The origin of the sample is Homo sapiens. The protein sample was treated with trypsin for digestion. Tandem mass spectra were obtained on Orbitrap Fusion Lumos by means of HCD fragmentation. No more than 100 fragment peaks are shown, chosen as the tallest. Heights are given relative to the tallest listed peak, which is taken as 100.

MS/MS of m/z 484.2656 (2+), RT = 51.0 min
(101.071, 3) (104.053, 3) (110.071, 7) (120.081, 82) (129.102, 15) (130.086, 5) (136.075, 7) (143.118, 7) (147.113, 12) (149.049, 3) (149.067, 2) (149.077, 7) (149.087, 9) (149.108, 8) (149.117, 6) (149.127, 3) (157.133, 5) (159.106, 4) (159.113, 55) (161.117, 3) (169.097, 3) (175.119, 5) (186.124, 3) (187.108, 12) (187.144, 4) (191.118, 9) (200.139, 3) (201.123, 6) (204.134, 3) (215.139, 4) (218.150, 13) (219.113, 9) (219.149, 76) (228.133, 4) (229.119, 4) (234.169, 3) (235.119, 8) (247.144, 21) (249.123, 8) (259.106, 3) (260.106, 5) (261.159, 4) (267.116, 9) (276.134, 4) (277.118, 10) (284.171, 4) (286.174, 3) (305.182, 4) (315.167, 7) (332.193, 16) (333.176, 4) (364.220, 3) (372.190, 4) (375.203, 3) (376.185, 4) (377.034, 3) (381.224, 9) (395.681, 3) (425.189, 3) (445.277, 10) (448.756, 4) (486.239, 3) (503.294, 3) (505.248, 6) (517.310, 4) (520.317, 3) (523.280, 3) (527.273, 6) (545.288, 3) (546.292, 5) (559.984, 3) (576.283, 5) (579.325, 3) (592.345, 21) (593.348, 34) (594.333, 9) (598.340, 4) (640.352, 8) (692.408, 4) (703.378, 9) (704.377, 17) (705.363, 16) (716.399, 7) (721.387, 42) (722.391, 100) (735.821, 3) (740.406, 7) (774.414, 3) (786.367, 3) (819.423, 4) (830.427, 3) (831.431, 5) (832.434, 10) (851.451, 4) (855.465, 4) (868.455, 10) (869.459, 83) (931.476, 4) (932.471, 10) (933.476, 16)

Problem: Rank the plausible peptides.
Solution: VFQ(deam)FLNAK
P(correct): 0.99
Runners-up: none found

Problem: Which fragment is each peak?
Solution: 120.08 is F immonium, 129.10 is y1-H2O, 130.09 is y1-NH3, 147.11 is y1, 200.14 is y2-H2O, 201.12 is y2-NH3, 218.15 is y2, 219.15 is a2, 247.14 is b2, 315.17 is y3-NH3, 332.19 is y3, 375.20 is internal FLN, 376.19 is b3, 445.28 is y4, 505.25 is b4-H2O, 592.35 is y5, 721.39 is y6, 868.46 is y7

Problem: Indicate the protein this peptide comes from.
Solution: Large ribosomal subunit protein eL24 (RPL24, P83731), residues 28 to 35.

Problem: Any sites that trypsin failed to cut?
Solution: Count: 0.

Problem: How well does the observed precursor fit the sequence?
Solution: Calc. m/z 484.2660, error -0.8 ppm.

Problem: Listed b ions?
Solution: b2 and b3.